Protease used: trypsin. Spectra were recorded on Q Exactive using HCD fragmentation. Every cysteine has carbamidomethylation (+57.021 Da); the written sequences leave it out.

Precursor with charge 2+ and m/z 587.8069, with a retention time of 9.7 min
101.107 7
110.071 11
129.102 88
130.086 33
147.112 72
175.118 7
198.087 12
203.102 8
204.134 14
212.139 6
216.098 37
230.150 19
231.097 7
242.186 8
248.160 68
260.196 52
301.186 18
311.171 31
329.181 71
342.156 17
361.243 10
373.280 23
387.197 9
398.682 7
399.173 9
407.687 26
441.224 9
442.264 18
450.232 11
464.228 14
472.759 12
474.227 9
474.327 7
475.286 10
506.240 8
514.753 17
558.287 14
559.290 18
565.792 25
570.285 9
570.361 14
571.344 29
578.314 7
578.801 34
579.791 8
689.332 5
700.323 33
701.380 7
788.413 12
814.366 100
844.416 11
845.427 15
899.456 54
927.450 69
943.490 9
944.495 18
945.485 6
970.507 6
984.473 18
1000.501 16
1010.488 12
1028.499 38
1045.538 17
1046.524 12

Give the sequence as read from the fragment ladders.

The precursor has m/z 587.8069 and charge 2+, which gives a neutral mass of 1173.599 Da.

Beginning at water plus a proton (19.018), read the y ions from the C-terminus:
y1 147.112: +128.094 = K
y2 248.160: +101.048 = T
y3 361.243: +113.083 = L/I
y4 475.286: +114.043 = N
y6 701.380: +226.094 = a mass that would fit E + P
y7 788.413: +87.033 = S
Last y ion to whole peptide (MH+): 386.19 = an unresolved gap

b ions: N-terminus first, starting mass one proton (1.007):
b2 231.097: +230.090 = a mass that would fit E + T, or M + V
b3 387.197: +156.100 = R
b4 474.227: +87.030 = S
b6 700.323: +226.096 = a mass that would fit E + P
b7 814.366: +114.043 = N
b8 927.450: +113.084 = L/I
b9 1028.499: +101.049 = T
Delta (MH+ - H2O - last b): 128.10 = K

Sequence with mass gaps: <gap 230.090>RS<gap 226.096>NLTK. L = Leu or Ile.

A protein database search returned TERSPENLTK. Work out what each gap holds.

230.090: TE, 230.090 by calculation
226.096: PE, 226.095 by calculation
Calculated mass 1173.599 Da; observed 1173.599 Da.

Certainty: very strong, 99%
Peaks accounted for:
- 101.107: immonium K
- 129.102: y(1)-H2O
- 130.086: y(1)-NH3
- 147.112: y(1)
- 203.102: a(2)
- 230.150: y(2)-H2O
- 231.097: b(2)
- 248.160: y(2)
- 311.171: internal NLT-H2O
- 329.181: internal NLT
- 342.156: b(6)-NH3 2+
- 361.243: y(3)
- 387.197: b(3)
- 398.682: b(7)-H2O 2+
- 399.173: b(7)-NH3 2+
- 407.687: b(7) 2+
- 464.228: b(8) 2+
- 472.759: y(8) 2+
- 474.227: b(4)
- 475.286: y(4)
- 506.240: b(9)-NH3 2+
- 514.753: b(9) 2+
- 578.801: prec-H2O 2+
- 700.323: b(6)
- 701.380: y(6)
- 788.413: y(7)
- 814.366: b(7)
- 899.456: a(8)
- 927.450: b(8)
- 1000.501: a(9)
- 1010.488: b(9)-H2O
- 1028.499: b(9)